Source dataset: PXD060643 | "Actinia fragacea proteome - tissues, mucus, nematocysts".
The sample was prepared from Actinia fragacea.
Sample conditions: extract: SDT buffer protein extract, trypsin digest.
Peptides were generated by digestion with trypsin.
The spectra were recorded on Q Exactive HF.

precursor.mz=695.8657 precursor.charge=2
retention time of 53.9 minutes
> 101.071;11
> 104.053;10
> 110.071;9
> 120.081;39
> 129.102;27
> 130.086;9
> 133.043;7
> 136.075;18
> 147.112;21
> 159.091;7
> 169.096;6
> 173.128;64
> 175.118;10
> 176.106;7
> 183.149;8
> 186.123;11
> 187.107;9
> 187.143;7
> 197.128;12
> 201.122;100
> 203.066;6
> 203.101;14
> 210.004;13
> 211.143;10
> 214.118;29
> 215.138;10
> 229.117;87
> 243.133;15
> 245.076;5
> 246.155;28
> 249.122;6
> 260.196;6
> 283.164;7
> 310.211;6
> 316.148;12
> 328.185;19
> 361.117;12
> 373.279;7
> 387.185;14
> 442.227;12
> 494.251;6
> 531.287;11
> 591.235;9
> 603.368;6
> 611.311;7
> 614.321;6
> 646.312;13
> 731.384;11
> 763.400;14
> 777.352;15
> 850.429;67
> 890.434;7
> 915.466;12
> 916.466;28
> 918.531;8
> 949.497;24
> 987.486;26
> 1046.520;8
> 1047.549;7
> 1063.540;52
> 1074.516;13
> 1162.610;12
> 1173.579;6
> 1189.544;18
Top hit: DLVNVSC[+57.0215]TELIK, 0.99
Modifications: carbamidomethylation on C7
Chemical formula: C59H103N15O21S
Mass error: -0.4 ppm
Intensity explained: 51%
Backbone bonds with an ion: 9 of 11
Precursor neutral mass: 1389.717 Da
Order taken from the database: D1-L2, T8-E9
Matched peaks:
129.102	y1-H2O
130.086	y1-NH3
133.043	imm(C(cam))
147.112	y1
169.096	internal VS-H2O
186.123	internal VN-CO
187.107	internal VS
201.122	a2
214.118	internal VN
215.138	internal EL-CO
229.117	b2
243.133	internal EL
260.196	y2
328.185	b3
373.279	y3
442.227	b4
603.368	y5
763.400	y6
850.429	y7
949.497	y8
1046.520	y9-NH3
1063.540	y9
1162.610	y10